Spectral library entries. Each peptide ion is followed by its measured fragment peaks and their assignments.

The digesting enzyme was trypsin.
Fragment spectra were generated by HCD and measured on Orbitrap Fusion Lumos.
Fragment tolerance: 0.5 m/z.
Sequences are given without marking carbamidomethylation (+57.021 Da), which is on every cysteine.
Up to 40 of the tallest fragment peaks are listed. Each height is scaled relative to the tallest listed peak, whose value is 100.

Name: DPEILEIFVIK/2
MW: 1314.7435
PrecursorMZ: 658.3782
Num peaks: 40
185.1 34 a2
213.0 40 b2
227.1 18
260.2 21 y2
340.2 19
342.1 100 b3
356.2 37
442.3 24
455.3 40 b4
456.3 20
470.2 26
487.5 20
489.2 30
503.3 22
506.4 20 y4
507.8 22
512.2 19
530.4 18
551.0 21
568.2 19 b5
575.5 19
579.3 19
599.7 18
601.1 23 y10(2+)
602.3 17
603.9 18
613.4 18
614.4 19
620.4 20
622.8 20
640.2 24
641.2 32
649.5 18 precursor-H2O(2+)
748.5 43 y6
749.5 26 y6 isotope
861.6 98 y7
862.6 38 y7 isotope
974.7 36 y8
1088.6 19
1103.6 27 y9
Match probability: 0.99

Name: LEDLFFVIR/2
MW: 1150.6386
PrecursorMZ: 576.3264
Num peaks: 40
175.1 10 y1
201.1 5
215.2 35 a2
216.1 4
243.1 22 b2
245.1 3
261.2 3
288.2 6 y2
314.2 3
340.4 3
355.0 9
358.2 34 b3
359.2 5 b3 isotope
376.1 4
377.3 5
387.3 12 y3
443.3 5 a4
460.2 3
477.2 4
523.3 3
534.4 32 y4
535.4 7 y4 isotope
548.3 4
559.4 6
664.4 3 y5-NH3
681.4 51 y5
682.5 20 y5 isotope
688.4 3
752.4 2
794.6 26 y6
795.5 10 y6 isotope
853.5 3
909.6 100 y7
910.6 48 y7 isotope
911.5 3
952.6 3
1020.6 5 y8-H2O
1021.5 3
1038.6 27 y8
1039.6 16 y8 isotope
Match probability: 0.99

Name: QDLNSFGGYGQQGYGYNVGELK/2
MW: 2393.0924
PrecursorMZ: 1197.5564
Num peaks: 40
244.0 20 b2
260.3 23 y2
357.2 26 b3
446.3 72 y4
524.3 24
545.5 27 y5
625.3 19
659.4 25 y6
783.0 31
805.4 19 y7-NH3
822.3 25 y7
879.5 100 y8
919.4 22 y17(2+)
940.5 17
996.2 22
1042.6 38 y9
1051.4 20
1052.6 21
1053.6 25
1079.4 18
1099.6 63 y10
1117.6 35
1157.7 22
1179.7 41
1181.7 28
1189.4 72
1210.6 30 y11-NH3
1300.8 21
1325.2 18
1337.7 18 y12-H2O
1355.8 20 y12
1412.7 55 y13
1413.7 36 y13 isotope
1575.7 17 y14
1632.8 33 y15
1672.7 19
1689.8 75 y16
1690.8 38 y16 isotope
1837.8 31
1925.1 23
Match probability: 0.99

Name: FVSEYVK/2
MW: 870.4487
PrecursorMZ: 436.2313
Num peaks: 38
189.1 1
202.1 1
217.1 12
218.2 1
219.2 65 a2
220.1 9
228.2 2 y2-H2O
235.2 4
246.2 15 y2
247.2 9 b2
248.2 1
263.1 2
293.2 1
298.2 2
316.2 2 b3-H2O
335.2 2
362.2 1
380.2 39
381.2 7
409.3 15 y3
410.3 4 y3 isotope
451.3 6
452.3 1
461.2 2
479.3 9
480.2 3
520.3 1
538.3 5 y4
539.3 1 y4 isotope
550.4 1
607.4 2
625.4 100 y5
626.4 36
635.3 1
706.5 2 y6-H2O
707.4 2
724.4 23 y6
725.5 12
Match probability: 0.99

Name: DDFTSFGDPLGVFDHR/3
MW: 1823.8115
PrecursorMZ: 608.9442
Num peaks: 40
185.0 25
203.1 23 a2
217.1 20
230.2 26
231.1 45 b2
248.2 40
258.2 41
267.2 30
276.2 33
277.1 33
295.2 28 y2-NH3
297.2 34
312.2 85 y2
315.1 30
334.2 80
399.2 22
405.2 30
406.2 23
417.2 27
423.2 23
427.3 26 y3
461.3 23
462.3 34
470.9 100 y8(2+)
531.2 22
534.3 20
564.3 28
574.3 43 y4
591.3 64
630.5 28 y11(2+)
673.6 32
674.5 23
722.5 21
724.6 27 y13(2+)
730.4 97 y6
731.4 34 y6 isotope
869.5 27
940.6 92 y8
941.5 55 y8 isotope
1112.5 26 y10
Match probability: 0.99